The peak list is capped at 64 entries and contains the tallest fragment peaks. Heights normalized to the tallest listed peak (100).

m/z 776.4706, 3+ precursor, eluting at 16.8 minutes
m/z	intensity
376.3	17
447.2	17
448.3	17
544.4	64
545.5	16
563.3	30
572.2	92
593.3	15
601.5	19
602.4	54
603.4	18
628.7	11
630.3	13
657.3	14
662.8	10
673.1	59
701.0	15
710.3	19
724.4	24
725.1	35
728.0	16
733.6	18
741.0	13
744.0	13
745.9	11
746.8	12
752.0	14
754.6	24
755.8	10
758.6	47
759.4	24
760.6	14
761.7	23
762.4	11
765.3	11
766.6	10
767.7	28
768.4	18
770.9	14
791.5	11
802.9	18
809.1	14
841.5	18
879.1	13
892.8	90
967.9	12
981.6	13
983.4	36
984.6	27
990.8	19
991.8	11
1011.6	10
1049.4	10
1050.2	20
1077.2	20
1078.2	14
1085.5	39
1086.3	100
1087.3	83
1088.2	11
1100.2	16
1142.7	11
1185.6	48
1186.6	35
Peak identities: y(1) 376.3, y(2) 447.2, y(3) 544.4, y(6) 1142.7, y(6)^2+ 572.2, y(8)^2+ 673.1, y(11)^2+ 802.9, b(2) 724.4, b(5) 983.4, b(7) 1185.6, b(7)^2+ 593.3, b(8)^2+ 657.3, b(10)^2+ 892.8, y(3) isotope 545.5, b(5) isotope 984.6, b(7) isotope 1186.6
Peptide call: (tmt)-HK(tmt)GSDSDQLK(tmt)PAK(tmt) [near certain, 99%]
PTMs: a TMT 6/10/11-plex tag on the N-terminus, a TMT 6/10/11-plex tag on K2, a TMT 6/10/11-plex tag on K10 and a TMT 6/10/11-plex tag on K13
Calculated monoisotopic mass: 2326.3780 Da
Mass error: +5.1 ppm
Explained intensity: 37%
Bond coverage: 7 of 12
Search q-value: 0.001
Source protein: Electron transfer flavoprotein-ubiquinone oxidoreductase, mitochondrial (Etfdh, Q921G7)
Position in protein: 487-499
Protein's organism: Mus musculus
Measured neutral mass: 2326.390 Da
Order not fixed by the main ion series: H1-K2, G3-D5, S6-D7, L9-K10

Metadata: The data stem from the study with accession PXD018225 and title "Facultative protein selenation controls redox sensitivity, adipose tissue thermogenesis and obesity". Sample from Mus musculus. The protein sample was treated with trypsin for digestion. Peptides were fragmented with CID and the spectra were recorded on LTQ Orbitrap Velos. Fragment masses are of low resolution, good to about 0.5 m/z.